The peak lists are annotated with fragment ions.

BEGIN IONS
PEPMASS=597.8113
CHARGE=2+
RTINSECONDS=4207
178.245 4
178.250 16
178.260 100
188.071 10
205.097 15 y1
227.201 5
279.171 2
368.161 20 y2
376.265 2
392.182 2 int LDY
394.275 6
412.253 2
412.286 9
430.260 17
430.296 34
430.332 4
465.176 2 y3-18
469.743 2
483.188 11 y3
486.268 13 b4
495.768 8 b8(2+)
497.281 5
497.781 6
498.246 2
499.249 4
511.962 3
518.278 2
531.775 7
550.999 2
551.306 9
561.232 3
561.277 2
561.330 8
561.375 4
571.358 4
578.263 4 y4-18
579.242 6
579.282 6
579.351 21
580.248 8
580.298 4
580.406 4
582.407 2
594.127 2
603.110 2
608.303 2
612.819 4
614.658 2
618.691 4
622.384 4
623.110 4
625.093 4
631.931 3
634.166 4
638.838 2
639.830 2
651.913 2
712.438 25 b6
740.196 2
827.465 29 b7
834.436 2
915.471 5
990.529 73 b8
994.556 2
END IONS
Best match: RVTEILDYW (near certain, 99%)
Calculated monoisotopic mass: 1193.6081 Da
Mass error: -0.0 ppm
Intensity explained: 35%
Bonds covered: 4 of 8
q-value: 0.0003
Source protein: Conserved oligomeric Golgi complex subunit 4 (COG4, Q9H9E3)
Location: 741-749
Protein's organism: Homo sapiens
Measured neutral mass: 1193.608 Da
Stretches of unproven order: R1-E4

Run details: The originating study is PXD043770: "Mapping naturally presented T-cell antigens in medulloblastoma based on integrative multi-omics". Species: Homo sapiens. Recorded for this sample: material: brain tumor tissue; clinical group: medulloblastoma; extract: HLA class I immunoprecipitation (W6/32). No digest: the peptides were measured without adding a protease. Data were collected with CID fragmentation on Orbitrap Fusion Lumos.